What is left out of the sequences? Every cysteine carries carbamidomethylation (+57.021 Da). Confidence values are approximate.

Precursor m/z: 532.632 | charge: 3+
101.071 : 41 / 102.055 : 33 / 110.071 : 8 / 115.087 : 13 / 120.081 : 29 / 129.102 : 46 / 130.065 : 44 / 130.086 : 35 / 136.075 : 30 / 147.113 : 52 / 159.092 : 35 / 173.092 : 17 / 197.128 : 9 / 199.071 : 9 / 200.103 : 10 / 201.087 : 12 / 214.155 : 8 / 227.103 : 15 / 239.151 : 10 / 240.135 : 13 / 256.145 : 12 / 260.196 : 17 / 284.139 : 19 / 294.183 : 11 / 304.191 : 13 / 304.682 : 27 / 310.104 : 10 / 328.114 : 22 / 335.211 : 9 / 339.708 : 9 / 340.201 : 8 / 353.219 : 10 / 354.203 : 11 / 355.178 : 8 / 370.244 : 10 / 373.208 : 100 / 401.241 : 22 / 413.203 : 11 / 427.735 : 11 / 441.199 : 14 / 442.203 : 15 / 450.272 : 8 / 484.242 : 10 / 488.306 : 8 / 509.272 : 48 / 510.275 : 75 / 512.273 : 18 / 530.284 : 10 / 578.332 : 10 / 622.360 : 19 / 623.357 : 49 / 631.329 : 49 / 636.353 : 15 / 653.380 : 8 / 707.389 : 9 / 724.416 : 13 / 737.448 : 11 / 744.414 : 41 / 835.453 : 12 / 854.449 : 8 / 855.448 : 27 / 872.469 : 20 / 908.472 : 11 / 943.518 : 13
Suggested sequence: QKLPWAQLTE(+14.02)PE(+14.02)K - 40% or another sequence or form - 60%
Interpreted peaks: 101.071 a1 | 120.081 b2-H2O++ | 129.102 y1-H2O | 130.086 y1-NH3 | 147.113 y1 | 159.092 imm. W | 239.151 b2-H2O | 240.135 b2-NH3 | 353.219 b3-NH3 | 354.203 b6-NH3++ | 355.178 internal PWA | 370.244 b3 | 427.735 y7-H2O++ | 450.272 b4-NH3 | 512.273 y4-H2O | 530.284 y4 | 631.329 y5 | 636.353 b5-NH3 | 653.380 b5 | 707.389 b6-NH3 | 724.416 b6 | 744.414 y6 | 835.453 b7-NH3 | 854.449 y7-H2O | 855.448 y7-NH3 | 872.469 y7 | 943.518 y8

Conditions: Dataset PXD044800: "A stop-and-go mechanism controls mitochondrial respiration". Sample origin: Saccharomyces cerevisiae. Recorded for this sample: material: mitochondria. Proteolysis: trypsin. The spectra were recorded on Orbitrap Exploris 480.